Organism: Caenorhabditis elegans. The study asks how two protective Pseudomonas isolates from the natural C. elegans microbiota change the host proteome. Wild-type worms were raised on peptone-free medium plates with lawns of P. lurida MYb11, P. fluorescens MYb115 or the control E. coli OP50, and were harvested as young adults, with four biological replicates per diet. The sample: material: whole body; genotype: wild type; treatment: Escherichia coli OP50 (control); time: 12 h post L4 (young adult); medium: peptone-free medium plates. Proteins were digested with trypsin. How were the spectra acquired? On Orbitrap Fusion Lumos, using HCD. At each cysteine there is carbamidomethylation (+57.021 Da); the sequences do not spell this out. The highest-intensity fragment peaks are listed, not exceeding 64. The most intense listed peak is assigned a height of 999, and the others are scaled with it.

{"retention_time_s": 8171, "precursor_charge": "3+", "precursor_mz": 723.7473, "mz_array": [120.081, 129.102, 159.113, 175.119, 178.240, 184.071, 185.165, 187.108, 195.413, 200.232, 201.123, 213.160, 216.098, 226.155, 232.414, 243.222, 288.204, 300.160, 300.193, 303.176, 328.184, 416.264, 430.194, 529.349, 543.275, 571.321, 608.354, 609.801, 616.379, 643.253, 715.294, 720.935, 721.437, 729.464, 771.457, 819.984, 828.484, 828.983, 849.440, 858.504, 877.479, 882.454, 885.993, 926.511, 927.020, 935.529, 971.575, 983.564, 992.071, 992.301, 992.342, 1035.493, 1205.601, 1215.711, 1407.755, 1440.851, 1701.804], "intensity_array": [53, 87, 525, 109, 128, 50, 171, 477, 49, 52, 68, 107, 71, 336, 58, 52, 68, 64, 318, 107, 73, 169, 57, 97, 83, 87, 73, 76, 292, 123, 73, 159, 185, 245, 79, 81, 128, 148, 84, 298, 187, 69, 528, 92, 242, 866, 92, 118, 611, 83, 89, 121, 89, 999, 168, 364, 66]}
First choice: SVIVDNTPKPFIELSLLQR
Probability correct: 99%
Modified residues: none | Formula: C99H165N25O29 | Precursor error: -0.2 ppm | Bonds covered: 14 of 18 | From protein: Vacuolar protein sorting-associated protein 13 (vps-13a, Q94010) | Protein's organism: Caenorhabditis elegans
Fragment matches:
m/z 120.081: immonium F
m/z 159.113: a(2)
m/z 175.119: y(1)
m/z 185.165: internal VI-CO
m/z 187.108: b(2)
m/z 201.123: internal LS
m/z 213.160: internal VI
m/z 216.098: internal NT
m/z 226.155: internal PK
m/z 300.193: b(3)
m/z 303.176: y(2)
m/z 416.264: y(3)
m/z 430.194: internal VDNT
m/z 529.349: y(4)
m/z 608.354: y(10)++
m/z 616.379: y(5)
m/z 720.935: y(12)++
m/z 721.437: y(12)++ M+1
m/z 729.464: y(6)
m/z 771.457: y(13)++
m/z 828.484: y(14)++
m/z 828.983: y(14)++ M+1
m/z 858.504: y(7)
m/z 877.479: b(16)++
m/z 885.993: y(15)++
m/z 926.511: y(16)-H2O++
m/z 927.020: y(16)-NH3++
m/z 935.529: y(16)++
m/z 983.564: y(17)-NH3++
m/z 992.071: y(17)++
m/z 1215.711: y(10)
m/z 1440.851: y(12)